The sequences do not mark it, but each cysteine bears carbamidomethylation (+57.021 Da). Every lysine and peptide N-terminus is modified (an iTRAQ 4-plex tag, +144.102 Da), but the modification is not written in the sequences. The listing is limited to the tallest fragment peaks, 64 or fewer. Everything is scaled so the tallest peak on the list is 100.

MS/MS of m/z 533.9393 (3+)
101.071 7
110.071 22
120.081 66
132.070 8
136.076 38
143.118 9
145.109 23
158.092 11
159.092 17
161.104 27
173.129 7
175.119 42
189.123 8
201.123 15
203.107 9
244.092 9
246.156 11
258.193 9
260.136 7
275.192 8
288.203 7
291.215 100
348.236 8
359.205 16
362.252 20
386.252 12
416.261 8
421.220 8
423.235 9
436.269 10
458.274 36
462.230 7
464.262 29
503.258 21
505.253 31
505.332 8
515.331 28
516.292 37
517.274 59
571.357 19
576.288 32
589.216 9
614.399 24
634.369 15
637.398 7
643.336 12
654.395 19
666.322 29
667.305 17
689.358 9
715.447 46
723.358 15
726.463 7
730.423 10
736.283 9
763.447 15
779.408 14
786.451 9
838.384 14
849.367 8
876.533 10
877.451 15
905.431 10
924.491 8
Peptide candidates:
- YGVAVQDFAGSWR - very high
Calculated monoisotopic mass: 1598.7963 Da; Mass error: -0.2 ppm; Intensity explained: 31%; Cleavages seen: 7 of 12; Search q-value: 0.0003; Protein's organism: Mus musculus; Neutral mass: 1598.796 Da; Residues the ladder does not order: Y1-V3, A4-V5, G10-W12
Labelled peaks: 101.071 [immonium Q]; 120.081 [immonium F]; 136.076 [immonium Y]; 145.109 [intact tag]; 158.092 [y1-NH3]; 159.092 [immonium W]; 175.119 [y1]; 436.269 [a3]; 464.262 [b3]; 505.253 [y4]; 576.288 [y5]; 634.369 [b5]; 723.358 [y6]; 838.384 [y7]; 877.451 [b7]

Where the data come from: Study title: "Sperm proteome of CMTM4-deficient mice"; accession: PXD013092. The sample was prepared from Mus musculus. Sample conditions: material: sperm; itraq mix: Cmtm4 knockout and wild type. Protein digestion was performed with trypsin. The instrument was Q Exactive.